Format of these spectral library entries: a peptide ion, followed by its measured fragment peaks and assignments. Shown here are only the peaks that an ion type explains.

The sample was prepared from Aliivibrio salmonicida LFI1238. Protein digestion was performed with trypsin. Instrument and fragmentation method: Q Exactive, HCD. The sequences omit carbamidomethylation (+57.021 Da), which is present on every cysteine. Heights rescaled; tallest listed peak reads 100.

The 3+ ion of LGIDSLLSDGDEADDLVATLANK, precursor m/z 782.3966
- 617.361, 100 y6
- 716.429, 67 y7
- 261.155, 38 y2
- 332.192, 37 y3
- 546.325, 36 y5
- 599.341, 30 b6
- 1516.666, 27 b15
- 445.276, 24 y4
- 486.255, 21 b5
- 712.424, 18 b7
- 468.245, 18 b5-H2O
- 581.329, 17 b6-H2O
- 201.123, 16 int(SL)
- 302.098, 15 int(GDE)
- 268.165, 15 int(ATL-H2O)
- 244.129, 14 y2-NH3
- 1059.570, 13 y10
- 399.222, 13 b4
- 316.150, 12 int(IDS)
- 829.512, 12 y8
- 375.115, 10 int(SDGD)
- 286.175, 10 int(ATL)
- 298.139, 10 int(IDS-H2O)
- 357.213, 10 int(ATLA)
- 171.113, 9 b2
- 944.541, 9 y9
- 296.197, 9 int(SLL-H2O)
- 571.347, 9 a6
- 203.066, 8 int(DS)
- 694.413, 8 b7-H2O
- 373.172, 8 int(GIDS)
- 215.139, 8 int(TL)
- 1215.571, 7 b12
- 1086.524, 7 b11
- 315.165, 7 y3-NH3
- 229.118, 7 int(ID)
- 286.140, 6 int(GID)
- 187.071, 6 int(AD)
- 429.233, 6 int(IDSL)
- 187.144, 6 int(TL-CO)
- 272.160, 6 int(VAT)
- 288.082, 6 int(DGD)
- 245.077, 6 int(DE)
- 314.206, 5 int(SLL)
- 684.431, 5 a7
- 914.484, 5 b9
- 344.145, 5 int(DDL)
- 1130.601, 5 y11
Match confidence: 99%

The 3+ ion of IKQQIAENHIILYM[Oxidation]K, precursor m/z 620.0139
- 129.102, 100 y1-H2O
- 147.113, 13 y1
- 136.076, 12 imm. Y
- 242.186, 12 b2
- 294.148, 11 y2
- 683.380, 10 y5
- 457.211, 8 y3
- 230.150, 7 y2-CH4SO
- 531.790, 7 b9²⁺
- 570.293, 7 y4
- 800.417, 7 y13-NH3²⁺
- 130.086, 7 y1-NH3
- 582.319, 6 y14³⁺
- 370.245, 6 b3
- 393.213, 5 y3-CH4SO
- 644.873, 5 b11²⁺
- 796.465, 4 y6
- 624.327, 4 y10²⁺
- 506.297, 4 y4-CH4SO
- 732.464, 4 y6-CH4SO
Match confidence: 99%